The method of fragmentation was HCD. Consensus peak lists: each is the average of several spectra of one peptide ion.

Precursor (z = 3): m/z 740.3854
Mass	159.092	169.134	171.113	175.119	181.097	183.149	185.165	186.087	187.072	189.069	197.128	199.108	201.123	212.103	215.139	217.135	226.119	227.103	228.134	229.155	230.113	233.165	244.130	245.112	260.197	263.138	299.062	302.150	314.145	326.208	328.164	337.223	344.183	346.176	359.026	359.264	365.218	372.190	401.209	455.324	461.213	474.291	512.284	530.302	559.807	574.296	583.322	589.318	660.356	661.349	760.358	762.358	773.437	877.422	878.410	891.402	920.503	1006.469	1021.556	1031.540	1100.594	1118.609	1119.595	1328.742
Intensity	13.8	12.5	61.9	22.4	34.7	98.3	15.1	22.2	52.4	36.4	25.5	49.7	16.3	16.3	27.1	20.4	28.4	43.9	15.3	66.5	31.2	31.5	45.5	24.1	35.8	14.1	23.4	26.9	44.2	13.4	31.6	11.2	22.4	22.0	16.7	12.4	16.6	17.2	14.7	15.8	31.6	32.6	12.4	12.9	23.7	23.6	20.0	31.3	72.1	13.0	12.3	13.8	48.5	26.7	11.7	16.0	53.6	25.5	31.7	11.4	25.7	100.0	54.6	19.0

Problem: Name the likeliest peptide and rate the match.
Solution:
#1 ANQFLGMEPLPTFIAN(+0.98)DVIK (prob. 0.99)

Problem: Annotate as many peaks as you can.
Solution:
186.087 → b2
260.197 → y2
302.150 → int. LGM
314.145 → b3
328.164 → int. PTF-H2O
346.176 → int. PTF
359.264 → y3
461.213 → b4
474.291 → y4
530.302 → int. PTFIA
559.807 → y10++
574.296 → b5
589.318 → y5
660.356 → y6
661.349 → y6 M+1
762.358 → b7
773.437 → y7
891.402 → b8
920.503 → y8
1021.556 → y9
1100.594 → y10-H2O
1118.609 → y10
1119.595 → y10 M+1
1328.742 → y12